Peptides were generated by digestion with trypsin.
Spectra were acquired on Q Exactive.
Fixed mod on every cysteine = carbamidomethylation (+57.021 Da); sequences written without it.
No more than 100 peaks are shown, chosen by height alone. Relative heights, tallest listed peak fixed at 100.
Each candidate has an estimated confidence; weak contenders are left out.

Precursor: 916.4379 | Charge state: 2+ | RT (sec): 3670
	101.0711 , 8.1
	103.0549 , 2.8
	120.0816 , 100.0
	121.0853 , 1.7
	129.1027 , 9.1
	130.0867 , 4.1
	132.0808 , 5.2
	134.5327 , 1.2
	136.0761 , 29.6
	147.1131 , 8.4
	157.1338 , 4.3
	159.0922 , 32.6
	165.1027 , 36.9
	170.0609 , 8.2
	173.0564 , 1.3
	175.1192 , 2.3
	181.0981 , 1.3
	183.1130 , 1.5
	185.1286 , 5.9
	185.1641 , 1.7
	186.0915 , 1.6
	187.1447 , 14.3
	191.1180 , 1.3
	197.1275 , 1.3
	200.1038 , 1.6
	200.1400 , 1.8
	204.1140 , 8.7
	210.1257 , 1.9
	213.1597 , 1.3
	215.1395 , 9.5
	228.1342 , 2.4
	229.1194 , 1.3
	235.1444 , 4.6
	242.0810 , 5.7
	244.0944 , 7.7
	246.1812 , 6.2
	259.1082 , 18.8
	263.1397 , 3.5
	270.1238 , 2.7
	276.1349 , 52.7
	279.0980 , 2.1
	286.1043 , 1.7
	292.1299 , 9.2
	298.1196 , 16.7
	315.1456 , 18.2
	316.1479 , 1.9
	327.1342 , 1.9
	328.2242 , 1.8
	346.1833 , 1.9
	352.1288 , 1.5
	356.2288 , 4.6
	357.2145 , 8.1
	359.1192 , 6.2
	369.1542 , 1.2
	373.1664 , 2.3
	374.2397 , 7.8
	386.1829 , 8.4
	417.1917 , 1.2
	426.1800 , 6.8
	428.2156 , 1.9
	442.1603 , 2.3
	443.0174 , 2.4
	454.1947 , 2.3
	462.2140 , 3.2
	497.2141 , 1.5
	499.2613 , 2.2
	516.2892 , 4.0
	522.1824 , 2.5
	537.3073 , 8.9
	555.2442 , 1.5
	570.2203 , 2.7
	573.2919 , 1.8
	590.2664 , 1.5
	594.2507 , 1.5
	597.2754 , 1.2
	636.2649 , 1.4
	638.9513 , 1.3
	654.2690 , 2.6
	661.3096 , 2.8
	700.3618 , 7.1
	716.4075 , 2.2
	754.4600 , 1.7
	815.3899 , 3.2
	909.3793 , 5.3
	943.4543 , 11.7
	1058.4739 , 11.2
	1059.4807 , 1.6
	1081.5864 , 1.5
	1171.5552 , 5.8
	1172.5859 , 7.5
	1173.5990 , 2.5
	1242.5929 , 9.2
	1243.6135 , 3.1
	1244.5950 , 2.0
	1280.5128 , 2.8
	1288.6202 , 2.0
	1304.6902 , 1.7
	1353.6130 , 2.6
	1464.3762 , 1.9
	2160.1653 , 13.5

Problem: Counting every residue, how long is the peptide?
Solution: Length: 15 residues.

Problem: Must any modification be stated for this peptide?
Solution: No reportable modification.

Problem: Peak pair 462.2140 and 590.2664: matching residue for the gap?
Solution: The gap comes to 128.0524. The residue that fits is glutamine (Q), residue mass 128.0586.

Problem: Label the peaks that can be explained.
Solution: 120.0816 imm(F); 276.1349 b2; 159.0922 imm(W); 136.0761 imm(Y); 259.1082 b2-NH3; 315.1456 internal QW; 943.4543 y8; 1058.4739 y9; 292.1299 internal YQ; 1242.5929 y11; 129.1027 y1-H2O; 537.3073 y4; 386.1829 internal WQA; 147.1131 y1; 101.0711 imm(Q); 357.2145 y3-NH3; 374.2397 y3; 244.0944 internal DGA; 700.3618 y5; 359.1192 internal DGAD; 246.1812 y2; 185.1286 internal AI; 1171.5552 y10; 356.2288 y3-H2O; 157.1338 internal AI-CO; 130.0867 y1-NH3; 815.3899 y6; 462.2140 b3; 661.3096 b5; 570.2203 internal DYYQ; 1353.6130 y12-NH3; 228.1342 internal QV; 442.1603 internal DYY; 279.0980 internal DY; 327.1342 internal YY; 428.2156 internal QAID; 316.1479 internal QW iso1; 200.1400 internal QV-CO; 121.0853 imm(F) iso1; 1059.4807 y9 iso1; 200.1038 internal QA; 590.2664 b4; 173.0564 internal DG; 229.1194 internal ID

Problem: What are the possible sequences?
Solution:
- FQWQAIDGADYYQVK - high

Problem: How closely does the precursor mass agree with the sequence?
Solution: Taking 916.4361 as the calculated m/z, the error equals +1.9 ppm.

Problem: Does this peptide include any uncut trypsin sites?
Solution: None.

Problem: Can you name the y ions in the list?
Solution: y1, y2, y3, y4, y5, y6, y8, y9, y10 and y11.